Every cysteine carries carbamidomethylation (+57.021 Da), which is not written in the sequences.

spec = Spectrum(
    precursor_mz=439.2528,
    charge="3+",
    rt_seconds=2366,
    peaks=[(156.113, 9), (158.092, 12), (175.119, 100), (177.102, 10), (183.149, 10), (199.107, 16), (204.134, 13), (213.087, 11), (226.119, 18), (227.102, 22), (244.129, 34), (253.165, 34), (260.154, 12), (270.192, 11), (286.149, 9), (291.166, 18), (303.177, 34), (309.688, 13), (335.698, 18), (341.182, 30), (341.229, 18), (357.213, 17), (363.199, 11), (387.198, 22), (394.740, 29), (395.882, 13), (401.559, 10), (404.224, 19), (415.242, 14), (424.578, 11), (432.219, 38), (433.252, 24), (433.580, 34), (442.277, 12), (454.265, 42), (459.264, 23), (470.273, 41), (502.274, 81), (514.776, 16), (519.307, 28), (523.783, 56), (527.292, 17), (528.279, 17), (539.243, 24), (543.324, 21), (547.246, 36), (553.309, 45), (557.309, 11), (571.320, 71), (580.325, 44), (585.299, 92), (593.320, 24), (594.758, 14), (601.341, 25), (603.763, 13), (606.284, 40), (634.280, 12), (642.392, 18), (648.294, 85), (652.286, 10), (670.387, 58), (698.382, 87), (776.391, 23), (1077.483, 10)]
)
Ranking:
- LREEGLVSTRR, probability 99%
Molecular formula: C54H98N20O18
Calculated mass: 1314.7368 Da
Explained intensity: 47%
Bonds covered: 8 of 10
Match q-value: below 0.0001
Species: Ruegeria pomeroyi
Order taken from the database: S8-R10
Fragment matches: 158.092 y(1)-NH3, 175.119 y(1), 253.165 b(2)-NH3, 260.154 y(4)++, 270.192 b(2), 286.149 internal RE, 309.688 y(5)++, 341.182 b(6)-NH3++, 357.213 internal GLVS, 394.740 y(7)++, 401.559 y(10)+++, 415.242 y(3)-NH3, 433.252 prec-H2O+++, 433.580 prec-NH3+++, 459.264 y(8)++, 502.274 y(4)-NH3, 514.776 y(9)-H2O++, 523.783 y(9)++, 528.279 b(4), 571.320 b(10)++, 585.299 b(5), 593.320 y(10)-NH3++, 601.341 y(5)-NH3, 698.382 b(6)
Probable co-eluting peptide: RALETVTDEQR, 3+, precursor 439.90. Ions: 303.177 y(2), 341.229 b(3), 432.219 y(3), 470.273 b(4), 547.246 y(4), 648.294 y(5), 670.387 b(6)

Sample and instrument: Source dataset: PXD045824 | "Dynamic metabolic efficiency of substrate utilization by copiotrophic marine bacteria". The study covers Alteromonas macleodii and Ruegeria pomeroyi DSS-3. Sample details: strain: DSS-3; material: cells; medium: glucose + acetate. The proteins underwent trypsin digestion. Instrument = Orbitrap Fusion.